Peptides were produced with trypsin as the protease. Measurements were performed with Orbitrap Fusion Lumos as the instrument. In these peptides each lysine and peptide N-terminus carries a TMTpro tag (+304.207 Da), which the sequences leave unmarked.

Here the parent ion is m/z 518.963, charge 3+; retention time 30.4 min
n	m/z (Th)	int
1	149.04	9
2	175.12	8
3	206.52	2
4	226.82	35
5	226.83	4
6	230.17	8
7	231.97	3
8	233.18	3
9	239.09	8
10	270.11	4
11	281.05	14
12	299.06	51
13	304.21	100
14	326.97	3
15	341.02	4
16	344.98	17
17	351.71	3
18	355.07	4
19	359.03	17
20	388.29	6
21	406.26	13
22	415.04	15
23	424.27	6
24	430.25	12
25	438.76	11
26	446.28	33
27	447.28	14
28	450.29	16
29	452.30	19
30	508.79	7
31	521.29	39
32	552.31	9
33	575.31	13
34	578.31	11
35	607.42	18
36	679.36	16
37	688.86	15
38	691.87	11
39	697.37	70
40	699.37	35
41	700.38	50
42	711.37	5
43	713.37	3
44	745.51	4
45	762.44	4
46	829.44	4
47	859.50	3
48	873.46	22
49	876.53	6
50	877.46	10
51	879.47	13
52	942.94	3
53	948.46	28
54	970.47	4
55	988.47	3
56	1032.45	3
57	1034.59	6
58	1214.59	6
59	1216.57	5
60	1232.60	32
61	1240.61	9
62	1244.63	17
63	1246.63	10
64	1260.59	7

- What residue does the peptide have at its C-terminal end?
  Arginine [R].

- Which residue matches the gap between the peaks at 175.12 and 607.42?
  Taking the difference yields 432.30, in agreement with lysine (K) with a TMTpro tag, residue mass 432.30.

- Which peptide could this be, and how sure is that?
  TN[Deamidated]GTPGDKR
Estimated confidence: 0.99

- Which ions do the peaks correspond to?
  175.12 y(1) | 270.11 int. PGD | 304.21 y(2)(2+) | 406.26 b(1) | 430.25 y(5)-NH3(2+) | 438.76 y(5)(2+) | 508.79 y(7)-H2O(2+) | 521.29 b(2) | 575.31 y(8)(2+) | 578.31 b(3) | 607.42 y(2) | 679.36 b(4) | 762.44 y(4)-NH3 | 859.50 y(5)-NH3 | 876.53 y(5) | 948.46 b(7) | 1034.59 y(7)

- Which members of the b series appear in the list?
  b1, b2, b3, b4 and b7.

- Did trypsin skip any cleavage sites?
  1 skipped, after K8.

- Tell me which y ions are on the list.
  y1, y2, y5, y7 and y8.